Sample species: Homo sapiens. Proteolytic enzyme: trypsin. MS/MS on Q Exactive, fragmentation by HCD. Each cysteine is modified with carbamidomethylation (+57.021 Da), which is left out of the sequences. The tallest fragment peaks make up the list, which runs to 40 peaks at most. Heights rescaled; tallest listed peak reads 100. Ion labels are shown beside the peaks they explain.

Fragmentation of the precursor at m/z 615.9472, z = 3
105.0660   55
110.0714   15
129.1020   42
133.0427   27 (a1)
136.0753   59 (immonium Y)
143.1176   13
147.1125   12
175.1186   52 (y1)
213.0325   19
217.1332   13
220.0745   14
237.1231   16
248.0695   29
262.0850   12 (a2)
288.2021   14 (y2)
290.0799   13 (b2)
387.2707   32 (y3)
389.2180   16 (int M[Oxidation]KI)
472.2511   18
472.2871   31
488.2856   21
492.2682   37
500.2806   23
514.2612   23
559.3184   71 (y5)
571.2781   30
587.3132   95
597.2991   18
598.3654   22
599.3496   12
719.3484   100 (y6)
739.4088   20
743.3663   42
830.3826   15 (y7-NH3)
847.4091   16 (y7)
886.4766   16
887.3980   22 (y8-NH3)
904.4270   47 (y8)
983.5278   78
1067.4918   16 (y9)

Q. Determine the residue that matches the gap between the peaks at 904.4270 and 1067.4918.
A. The spacing of 163.0648 matches tyrosine (Y), whose residue mass is 163.0633.

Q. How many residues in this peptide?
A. 15 amino acid residues.

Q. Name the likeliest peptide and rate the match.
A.
- CEM[Oxidation]KITYGQCGDVLR (prob. 0.99)

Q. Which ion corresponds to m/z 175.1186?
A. m/z 175.1186 represents y1, namely the last residue (R), charge 1+.

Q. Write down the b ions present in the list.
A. b2.

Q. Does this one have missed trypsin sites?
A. missed=1; after K4.

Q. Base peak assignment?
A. You are looking at y6 at m/z 719.3484, which corresponds to the last 6 residues (CGDVLR), charge 1+.